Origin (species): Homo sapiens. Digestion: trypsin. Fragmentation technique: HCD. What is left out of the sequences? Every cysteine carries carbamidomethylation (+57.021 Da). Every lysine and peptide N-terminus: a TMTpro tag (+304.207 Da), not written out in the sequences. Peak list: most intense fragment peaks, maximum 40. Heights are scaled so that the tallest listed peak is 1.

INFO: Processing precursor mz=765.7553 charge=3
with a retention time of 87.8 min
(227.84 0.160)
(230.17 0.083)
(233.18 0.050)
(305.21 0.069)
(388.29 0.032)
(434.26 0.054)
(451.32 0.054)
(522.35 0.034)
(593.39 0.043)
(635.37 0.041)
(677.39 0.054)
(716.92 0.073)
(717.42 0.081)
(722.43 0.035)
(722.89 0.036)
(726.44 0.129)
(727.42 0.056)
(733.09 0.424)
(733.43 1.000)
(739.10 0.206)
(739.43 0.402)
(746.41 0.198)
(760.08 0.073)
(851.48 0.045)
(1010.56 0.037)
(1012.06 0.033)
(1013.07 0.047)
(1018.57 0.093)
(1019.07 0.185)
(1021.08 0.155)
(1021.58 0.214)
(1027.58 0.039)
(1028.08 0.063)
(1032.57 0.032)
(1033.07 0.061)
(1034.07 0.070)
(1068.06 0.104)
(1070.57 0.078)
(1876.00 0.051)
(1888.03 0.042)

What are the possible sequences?
#1 ESRS[Phospho]PAKEEAAK	confident, 98%

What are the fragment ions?
733.43 = precursor-H3PO4 3+ 13C; 733.09 = precursor-H3PO4 3+; 746.41 = b4-H3PO4; 726.44 = y8 2+; 717.42 = y8-H2O 2+; 760.08 = precursor-NH3 3+; 305.21 = cleaved tag; 451.32 = y1; 677.39 = b3; 434.26 = b1; 851.48 = y5; 593.39 = y3; 722.89 = b7 2+; 722.43 = y4; 522.35 = y2

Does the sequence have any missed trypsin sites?
The chain stayed uncut after R3 and K7, which makes 2.

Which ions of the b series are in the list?
b1, b3 and b7.